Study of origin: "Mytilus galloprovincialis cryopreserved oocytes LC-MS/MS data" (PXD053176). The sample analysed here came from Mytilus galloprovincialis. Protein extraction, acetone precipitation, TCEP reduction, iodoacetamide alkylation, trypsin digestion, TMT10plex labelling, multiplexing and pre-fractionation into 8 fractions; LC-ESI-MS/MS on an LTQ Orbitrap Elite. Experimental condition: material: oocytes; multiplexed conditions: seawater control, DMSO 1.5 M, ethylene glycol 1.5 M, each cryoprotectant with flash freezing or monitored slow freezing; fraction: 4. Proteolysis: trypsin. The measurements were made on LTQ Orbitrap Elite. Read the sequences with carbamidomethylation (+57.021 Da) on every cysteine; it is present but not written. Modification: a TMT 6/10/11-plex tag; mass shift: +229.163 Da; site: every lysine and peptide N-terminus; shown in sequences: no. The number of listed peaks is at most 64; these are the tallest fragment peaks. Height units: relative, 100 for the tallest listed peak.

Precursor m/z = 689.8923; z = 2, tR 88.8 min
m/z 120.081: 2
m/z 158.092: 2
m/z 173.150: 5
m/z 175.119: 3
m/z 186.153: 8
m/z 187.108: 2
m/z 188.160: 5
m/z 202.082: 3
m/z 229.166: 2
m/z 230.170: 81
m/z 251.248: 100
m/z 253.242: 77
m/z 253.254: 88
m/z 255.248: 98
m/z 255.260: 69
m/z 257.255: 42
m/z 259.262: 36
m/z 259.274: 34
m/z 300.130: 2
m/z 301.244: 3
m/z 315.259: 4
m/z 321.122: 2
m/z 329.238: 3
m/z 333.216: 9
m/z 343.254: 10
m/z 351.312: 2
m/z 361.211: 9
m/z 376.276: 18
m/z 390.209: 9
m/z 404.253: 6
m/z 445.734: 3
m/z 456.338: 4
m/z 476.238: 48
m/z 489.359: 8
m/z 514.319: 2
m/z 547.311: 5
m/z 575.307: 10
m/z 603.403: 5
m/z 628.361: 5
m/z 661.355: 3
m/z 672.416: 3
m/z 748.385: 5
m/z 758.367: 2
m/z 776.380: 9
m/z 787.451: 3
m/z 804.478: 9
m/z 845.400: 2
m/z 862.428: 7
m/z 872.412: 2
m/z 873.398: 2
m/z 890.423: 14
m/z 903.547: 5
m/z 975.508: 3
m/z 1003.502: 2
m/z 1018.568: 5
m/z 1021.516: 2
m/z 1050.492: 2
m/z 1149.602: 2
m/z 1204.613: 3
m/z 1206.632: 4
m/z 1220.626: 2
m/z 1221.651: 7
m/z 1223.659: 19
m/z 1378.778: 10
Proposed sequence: MDVNSNIK
Confidence in the match: very high
Mods: only the fixed ones
Molecular formula: C53[13C]8H105N13[15N]2O18S
Calculated mass: 1377.7692 Da
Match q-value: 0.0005
Source protein: VWFD domain-containing protein (MGAL_10B075027, A0A8B6DL53)
Neutral mass: 1377.770 Da
Order not fixed by the main ion series: N4-S5
Annotated peaks:
  230.17 whole tag
  333.22 a(1)
  361.21 b(1)
  376.28 y(1)
  476.24 b(2)
  489.36 y(2)
  547.31 a(3)
  575.31 b(3)
  603.40 y(3)
  748.39 a(5)
  758.37 b(5)-H2O
  776.38 b(5)
  787.45 y(5)-NH3
  804.48 y(5)
  862.43 a(6)
  872.41 b(6)-H2O
  873.40 b(6)-NH3
  890.42 b(6)
  903.55 y(6)
  975.51 a(7)
  1003.50 b(7)
  1018.57 y(7)
  1378.78 p